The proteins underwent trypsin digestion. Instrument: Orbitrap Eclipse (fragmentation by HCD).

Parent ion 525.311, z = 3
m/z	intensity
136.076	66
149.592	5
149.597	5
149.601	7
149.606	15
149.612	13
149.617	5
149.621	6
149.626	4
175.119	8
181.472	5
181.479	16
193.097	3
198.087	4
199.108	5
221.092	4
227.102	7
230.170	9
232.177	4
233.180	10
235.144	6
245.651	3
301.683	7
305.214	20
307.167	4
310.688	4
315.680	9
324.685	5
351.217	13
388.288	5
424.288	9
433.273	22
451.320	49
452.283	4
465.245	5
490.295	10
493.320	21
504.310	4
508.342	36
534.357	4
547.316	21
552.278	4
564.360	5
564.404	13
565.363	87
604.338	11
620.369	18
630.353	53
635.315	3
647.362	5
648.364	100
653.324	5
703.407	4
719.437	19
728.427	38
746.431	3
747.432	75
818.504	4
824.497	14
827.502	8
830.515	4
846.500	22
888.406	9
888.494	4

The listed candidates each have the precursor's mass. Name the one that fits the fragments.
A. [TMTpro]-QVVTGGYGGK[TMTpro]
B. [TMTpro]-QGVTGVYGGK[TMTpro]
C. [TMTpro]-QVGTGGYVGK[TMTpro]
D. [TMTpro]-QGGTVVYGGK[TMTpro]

D

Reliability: 0.99
Peak labels: 136.076 imm Y, 193.097 int(YG-CO), 221.092 int(YG), 305.214 intact tag, 433.273 b_1+, 451.320 y_1+, 490.295 b_2+, 508.342 y_2+, 547.316 b_3+, 565.363 y_3+, 620.369 a_4+, 630.353 b_4-H2O+, 648.364 b_4+, 719.437 a_5+, 728.427 y_4+, 747.432 b_5+, 818.504 a_6+, 827.502 y_5+, 846.500 b_6+